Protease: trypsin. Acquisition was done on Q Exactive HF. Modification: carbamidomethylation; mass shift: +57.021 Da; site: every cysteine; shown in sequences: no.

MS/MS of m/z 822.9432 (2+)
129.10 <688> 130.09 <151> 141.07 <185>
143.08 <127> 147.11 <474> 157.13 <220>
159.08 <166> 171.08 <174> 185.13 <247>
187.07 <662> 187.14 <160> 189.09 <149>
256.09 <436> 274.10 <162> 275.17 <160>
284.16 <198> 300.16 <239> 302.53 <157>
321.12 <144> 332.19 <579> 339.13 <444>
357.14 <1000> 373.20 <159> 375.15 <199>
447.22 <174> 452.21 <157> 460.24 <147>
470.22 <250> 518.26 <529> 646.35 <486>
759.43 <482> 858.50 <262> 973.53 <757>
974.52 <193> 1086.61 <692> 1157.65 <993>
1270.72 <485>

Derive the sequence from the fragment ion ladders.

The uncharged mass of the precursor at m/z 822.9432 (2+) is 1643.872 Da.

y series | from C-terminus | start H2O + H+ (19.018):
y1 147.11: +128.09 = K
y2 275.17: +128.06 = Q
y3 332.19: +57.02 = G
y4 447.22: +115.03 = D
y5 518.26: +71.04 = A
y6 646.35: +128.09 = K
y7 759.43: +113.08 = L/I
y8 858.50: +99.07 = V
y9 973.53: +115.03 = D
y10 1086.61: +113.08 = L/I
y11 1157.65: +71.04 = A
y12 1270.72: +113.07 = L/I
What remains between the final y ion and the whole peptide (MH+)? 374.16 = a gap of unknown composition

From a start of one proton (1.007), the b ions read from the N-terminal end:
b ion 187.07: +186.06 = maybe W, or A + D, or E + G; order not shown
b ion 274.10: +87.03 = S
b ion 375.15: +101.05 = T

Sequence with mass gaps: {186.06}STLALDVLKADGQK. Mass does not tell L from I, so L stands for either.

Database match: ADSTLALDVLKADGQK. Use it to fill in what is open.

186.06 = AD (calculated 186.064)
Whole peptide: calculated 1643.873 Da, measured 1643.872.

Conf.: 99%
Explained peaks:
- y1-18, 129.10
- y1-17, 130.09
- y1, 147.11
- int. LA-28, 157.13
- a2, 159.08
- int. ST-18, 171.08
- int. LA, 185.13
- b2, 187.07
- int. ST, 189.09
- b3-18, 256.09
- b3, 274.10
- y2, 275.17
- int. ALD, 300.16
- y3, 332.19
- b4-18, 357.14
- int. STLA, 373.20
- b4, 375.15
- y4, 447.22
- b5-18, 470.22
- y5, 518.26
- y6, 646.35
- y7, 759.43
- y8, 858.50
- y9, 973.53
- y10, 1086.61
- y11, 1157.65
- y12, 1270.72